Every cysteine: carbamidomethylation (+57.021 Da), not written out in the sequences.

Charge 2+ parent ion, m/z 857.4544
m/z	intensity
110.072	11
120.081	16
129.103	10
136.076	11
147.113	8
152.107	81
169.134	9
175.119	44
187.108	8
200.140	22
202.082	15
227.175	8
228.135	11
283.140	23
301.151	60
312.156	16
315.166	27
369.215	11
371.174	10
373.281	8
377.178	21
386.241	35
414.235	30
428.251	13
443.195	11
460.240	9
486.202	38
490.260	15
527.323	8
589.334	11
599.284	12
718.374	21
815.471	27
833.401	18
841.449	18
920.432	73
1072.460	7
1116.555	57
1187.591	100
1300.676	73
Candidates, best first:
- VSNILAK(+68.03)SDEVLSDR (99%)
Modifications: crotonylation on K7; Chemical formula: C73H124N20O27; Calculated monoisotopic mass: 1712.8945 Da; Intensity explained: 69%; Organism: Escherichia coli; Neutral mass: 1712.894 Da; Residues whose order the peaks leave open: V1-S2, S13-D14
Interpreted peaks:
175.119	y1+
187.108	b2+
200.140	internal NI-CO
202.082	internal SN
227.175	internal IL
228.135	internal NI
283.140	b3-H2O+
301.151	b3+
315.166	internal SNI
377.178	y3+
386.241	a4+
414.235	b4+
428.251	internal SNIL
490.260	y4+
527.323	b5+
589.334	y5+
718.374	y6+
833.401	y7+
920.432	y8+
1116.555	y9+
1187.591	y10+
1300.676	y11+

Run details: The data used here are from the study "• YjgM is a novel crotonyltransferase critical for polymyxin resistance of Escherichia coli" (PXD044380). The specimen is from Escherichia coli. Experimental condition: material: whole-cell protein; genotype: wild type; extract: crotonyl-lysine peptide enrichment. Proteins were subjected to digestion with trypsin. These are HCD spectra acquired on Q Exactive.